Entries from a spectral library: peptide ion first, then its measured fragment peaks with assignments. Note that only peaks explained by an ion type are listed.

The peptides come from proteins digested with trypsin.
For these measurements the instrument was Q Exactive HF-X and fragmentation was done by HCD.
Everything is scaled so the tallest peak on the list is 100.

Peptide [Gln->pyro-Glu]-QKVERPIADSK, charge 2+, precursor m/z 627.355
129.104 83 y1-18
130.088 24 y1-17
147.115 40 y1
216.138 13 y2-18
234.148 100 y2
420.216 8 y4
618.352 17 precursor-18^2
618.841 24 precursor-17^2
630.352 6 y6
834.492 6 b7
905.533 7 b8
1020.560 66 b9
1107.589 8 b10
ID confidence: high, 95%